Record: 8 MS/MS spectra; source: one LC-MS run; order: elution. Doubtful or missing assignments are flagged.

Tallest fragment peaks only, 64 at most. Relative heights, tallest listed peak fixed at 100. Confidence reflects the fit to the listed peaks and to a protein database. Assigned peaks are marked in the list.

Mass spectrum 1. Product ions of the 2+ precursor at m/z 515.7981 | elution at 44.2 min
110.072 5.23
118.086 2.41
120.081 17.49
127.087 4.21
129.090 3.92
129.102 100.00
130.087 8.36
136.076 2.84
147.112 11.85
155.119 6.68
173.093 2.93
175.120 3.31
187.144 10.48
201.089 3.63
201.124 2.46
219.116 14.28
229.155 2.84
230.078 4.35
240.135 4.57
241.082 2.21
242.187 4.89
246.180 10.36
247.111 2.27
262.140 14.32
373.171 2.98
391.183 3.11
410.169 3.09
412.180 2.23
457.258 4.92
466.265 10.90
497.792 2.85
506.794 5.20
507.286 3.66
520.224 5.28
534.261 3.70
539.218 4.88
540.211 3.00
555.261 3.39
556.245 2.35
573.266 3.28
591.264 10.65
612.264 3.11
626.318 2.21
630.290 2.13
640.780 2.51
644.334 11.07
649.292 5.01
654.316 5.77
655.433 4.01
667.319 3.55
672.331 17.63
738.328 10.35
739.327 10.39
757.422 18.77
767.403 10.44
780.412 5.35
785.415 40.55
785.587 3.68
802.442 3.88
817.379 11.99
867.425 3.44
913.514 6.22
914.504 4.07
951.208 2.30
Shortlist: not identified

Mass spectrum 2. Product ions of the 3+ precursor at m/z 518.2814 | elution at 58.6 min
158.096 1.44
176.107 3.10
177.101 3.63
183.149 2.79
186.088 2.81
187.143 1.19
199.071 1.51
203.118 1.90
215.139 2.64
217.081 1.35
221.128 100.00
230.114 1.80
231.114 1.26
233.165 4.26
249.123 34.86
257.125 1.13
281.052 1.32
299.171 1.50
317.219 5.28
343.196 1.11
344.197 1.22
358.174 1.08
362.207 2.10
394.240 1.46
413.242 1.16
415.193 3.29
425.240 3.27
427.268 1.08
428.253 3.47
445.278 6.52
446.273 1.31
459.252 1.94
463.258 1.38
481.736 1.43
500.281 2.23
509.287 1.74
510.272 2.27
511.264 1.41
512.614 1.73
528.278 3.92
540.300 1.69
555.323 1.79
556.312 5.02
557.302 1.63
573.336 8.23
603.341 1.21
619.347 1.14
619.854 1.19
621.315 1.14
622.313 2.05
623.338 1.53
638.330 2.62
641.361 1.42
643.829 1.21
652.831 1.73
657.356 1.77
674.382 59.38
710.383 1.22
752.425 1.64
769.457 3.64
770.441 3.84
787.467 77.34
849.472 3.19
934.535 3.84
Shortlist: no reliable match

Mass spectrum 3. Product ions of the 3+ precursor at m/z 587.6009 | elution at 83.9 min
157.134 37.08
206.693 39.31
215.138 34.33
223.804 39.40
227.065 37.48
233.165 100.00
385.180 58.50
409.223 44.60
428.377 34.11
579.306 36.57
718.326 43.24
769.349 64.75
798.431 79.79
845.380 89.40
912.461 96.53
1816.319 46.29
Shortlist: none found

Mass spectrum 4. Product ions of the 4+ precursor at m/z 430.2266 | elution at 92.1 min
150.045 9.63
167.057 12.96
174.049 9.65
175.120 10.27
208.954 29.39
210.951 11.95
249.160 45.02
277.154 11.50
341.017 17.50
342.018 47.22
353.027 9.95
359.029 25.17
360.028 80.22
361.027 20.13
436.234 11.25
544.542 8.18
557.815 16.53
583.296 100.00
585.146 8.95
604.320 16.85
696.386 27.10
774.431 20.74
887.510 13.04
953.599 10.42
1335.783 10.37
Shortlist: no confident match

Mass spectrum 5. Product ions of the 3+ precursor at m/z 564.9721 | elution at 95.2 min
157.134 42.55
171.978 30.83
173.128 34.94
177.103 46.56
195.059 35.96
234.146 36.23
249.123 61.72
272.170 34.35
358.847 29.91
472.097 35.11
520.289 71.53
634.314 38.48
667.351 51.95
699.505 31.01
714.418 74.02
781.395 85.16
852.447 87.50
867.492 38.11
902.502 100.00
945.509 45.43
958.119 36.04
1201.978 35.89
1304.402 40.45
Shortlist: no confident match

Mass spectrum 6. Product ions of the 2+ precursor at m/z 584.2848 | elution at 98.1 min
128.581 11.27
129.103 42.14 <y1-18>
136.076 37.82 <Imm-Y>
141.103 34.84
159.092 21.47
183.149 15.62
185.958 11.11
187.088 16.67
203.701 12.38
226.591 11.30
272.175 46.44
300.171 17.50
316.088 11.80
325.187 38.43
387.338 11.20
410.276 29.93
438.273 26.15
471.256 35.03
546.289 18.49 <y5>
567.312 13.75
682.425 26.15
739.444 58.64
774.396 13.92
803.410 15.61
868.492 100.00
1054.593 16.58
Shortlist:
1) KSYENQAEAK, possible, 60%
2) another sequence or form, possible, 40%

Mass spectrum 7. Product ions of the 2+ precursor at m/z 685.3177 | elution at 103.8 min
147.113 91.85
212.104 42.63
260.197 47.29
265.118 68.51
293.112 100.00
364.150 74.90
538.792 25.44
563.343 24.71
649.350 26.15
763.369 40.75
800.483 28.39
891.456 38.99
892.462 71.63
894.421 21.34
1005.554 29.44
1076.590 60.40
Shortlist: no peptide assigned

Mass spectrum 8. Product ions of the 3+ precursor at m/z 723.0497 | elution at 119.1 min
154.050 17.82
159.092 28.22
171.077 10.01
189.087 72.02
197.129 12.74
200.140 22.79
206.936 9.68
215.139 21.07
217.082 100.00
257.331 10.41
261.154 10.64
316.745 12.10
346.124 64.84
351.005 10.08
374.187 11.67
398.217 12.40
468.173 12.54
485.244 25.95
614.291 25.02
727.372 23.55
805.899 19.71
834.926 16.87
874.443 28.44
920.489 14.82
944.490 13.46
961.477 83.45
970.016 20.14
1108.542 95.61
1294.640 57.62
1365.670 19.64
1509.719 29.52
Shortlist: not identified
Part of the spectrum fits: SEEITTGSAWFSFLESHNK, 3+, precursor 724.01. Ions: 217.082 b2 | 261.154 y2 | 346.124 b3 | 398.217 y3 | 485.244 y4 | 614.291 y5 | 727.372 y6 | 874.443 y7 | 961.477 y8 | 1108.542 y9 | 1509.719 y13

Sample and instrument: The sample is from Mus musculus. The digesting enzyme was trypsin. Acquisition: HCD on Orbitrap Exploris 480.